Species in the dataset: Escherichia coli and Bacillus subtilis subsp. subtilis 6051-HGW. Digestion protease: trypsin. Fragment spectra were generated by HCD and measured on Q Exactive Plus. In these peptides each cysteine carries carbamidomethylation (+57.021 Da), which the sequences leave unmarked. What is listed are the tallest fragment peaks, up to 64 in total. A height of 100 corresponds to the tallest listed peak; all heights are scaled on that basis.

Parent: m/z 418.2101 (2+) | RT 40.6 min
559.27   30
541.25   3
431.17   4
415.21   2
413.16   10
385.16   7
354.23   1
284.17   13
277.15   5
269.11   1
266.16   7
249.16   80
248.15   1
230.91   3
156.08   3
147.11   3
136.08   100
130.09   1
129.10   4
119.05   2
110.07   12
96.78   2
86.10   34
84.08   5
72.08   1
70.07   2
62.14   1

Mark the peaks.
84.08 [imm K-17] | 86.10 [imm L/I] | 110.07 [imm H] | 129.10 [y1-18] | 130.09 [y1-17] | 136.08 [imm Y] | 147.11 [y1] | 249.16 [a2] | 266.16 [y2-18] | 269.11 [MH internal] | 277.15 [b2] | 284.17 [y2] | 413.16 [GSMH internal] | 415.21 [y3] | 541.25 [y5-18] | 559.27 [y5]

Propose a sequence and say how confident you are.
YIGSMHK
Probability correct: 0.99
Close rivals: n/a

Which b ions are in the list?
b2.

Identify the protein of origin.
Catecholate siderophore receptor Fiu (fiu, Q8X7W7, Escherichia coli), residues 683 to 689.

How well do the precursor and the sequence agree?
theoretical_mz=418.2102; error=-0.2 ppm.